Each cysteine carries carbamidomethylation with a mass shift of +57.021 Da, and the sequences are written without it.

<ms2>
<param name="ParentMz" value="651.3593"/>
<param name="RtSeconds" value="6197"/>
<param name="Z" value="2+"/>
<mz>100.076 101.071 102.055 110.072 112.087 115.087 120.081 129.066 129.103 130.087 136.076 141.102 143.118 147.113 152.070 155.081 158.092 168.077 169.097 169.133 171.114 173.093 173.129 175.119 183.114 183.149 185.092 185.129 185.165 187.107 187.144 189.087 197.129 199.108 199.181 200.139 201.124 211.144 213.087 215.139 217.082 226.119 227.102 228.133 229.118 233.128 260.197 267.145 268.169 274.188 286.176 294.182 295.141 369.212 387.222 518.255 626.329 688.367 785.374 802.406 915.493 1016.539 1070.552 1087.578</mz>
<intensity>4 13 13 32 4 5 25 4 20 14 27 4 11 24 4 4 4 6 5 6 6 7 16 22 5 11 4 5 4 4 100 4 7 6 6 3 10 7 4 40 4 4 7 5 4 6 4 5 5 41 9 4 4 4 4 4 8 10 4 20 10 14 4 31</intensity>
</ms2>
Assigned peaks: 175.119 [y(1) +R], 274.188 [y(2) +V], 518.255 [y(4) +ED], 688.367 [y(6) +GL], 802.406 [y(7) +N], 915.493 [y(8) +L], 1016.539 [y(9) +T], 1087.578 [y(10) +A], 215.139 [b(2) +TI], 286.176 [b(3) +A], 387.222 [b(4) +T], 158.092 [y(1)-NH3], 785.374 [y(7)-NH3], 1070.552 [y(10)-NH3], 197.129 [b(2)-H2O], 268.169 [b(3)-H2O], 369.212 [b(4)-H2O], 187.144 [a(2)], 143.118 [internal GL-CO], 155.081 [internal AT-H2O], 171.114 [internal GL], 173.093 [internal AT], 185.129 [internal IA], 200.139 [internal LN-CO], 228.133 [internal LN], 102.055 [immonium E], 112.087 [immonium R-NH3]
Sequence: TIATLNGLEDVR - confident, 99%
Modifications: none | Molecular formula: C55H96N16O20 | Source protein: Mitochondrial ornithine transporter 1 (CELE_T10F2.2, Q10050) | Measured neutral mass: 1300.704 Da

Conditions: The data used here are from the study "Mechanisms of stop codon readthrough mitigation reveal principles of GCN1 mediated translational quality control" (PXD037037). Species in the dataset: Caenorhabditis elegans and Homo sapiens. Peptides were generated by digestion with trypsin. Acquired on Q Exactive HF with HCD.